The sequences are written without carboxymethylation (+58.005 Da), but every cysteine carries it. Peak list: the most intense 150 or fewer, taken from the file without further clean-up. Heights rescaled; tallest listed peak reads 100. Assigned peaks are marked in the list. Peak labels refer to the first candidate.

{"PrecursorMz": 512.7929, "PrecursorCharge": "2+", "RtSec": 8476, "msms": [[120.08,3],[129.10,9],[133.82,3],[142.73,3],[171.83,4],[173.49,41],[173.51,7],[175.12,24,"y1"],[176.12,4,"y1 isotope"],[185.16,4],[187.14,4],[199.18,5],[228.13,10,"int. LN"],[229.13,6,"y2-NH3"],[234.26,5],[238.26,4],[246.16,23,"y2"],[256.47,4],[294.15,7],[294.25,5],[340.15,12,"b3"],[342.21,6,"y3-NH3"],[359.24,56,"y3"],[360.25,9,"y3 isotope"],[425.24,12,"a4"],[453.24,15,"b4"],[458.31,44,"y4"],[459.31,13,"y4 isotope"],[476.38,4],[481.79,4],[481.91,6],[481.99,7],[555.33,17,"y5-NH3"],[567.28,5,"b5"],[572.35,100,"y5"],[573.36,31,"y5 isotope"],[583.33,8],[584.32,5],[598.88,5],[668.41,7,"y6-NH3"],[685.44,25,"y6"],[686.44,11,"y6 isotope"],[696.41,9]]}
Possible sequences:
* [Gln->pyro-Glu]-QDLLNVLAR (prob. 0.99)
Modifications: cyclisation to pyroglutamate on the N-terminus
Mass error: -0.0 ppm
Share of listed intensity explained: 73%
Source protein: PAT complex subunit CCDC47 (CCDC47, Q96A33)
Location: 228-236
Neutral mass: 1023.571 Da
Order not fixed by the main ion series: Q1-L3

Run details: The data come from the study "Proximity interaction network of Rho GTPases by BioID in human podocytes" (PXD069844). Taxonomy: Homo sapiens. The digesting enzyme was trypsin. The peptides were measured on Orbitrap Fusion.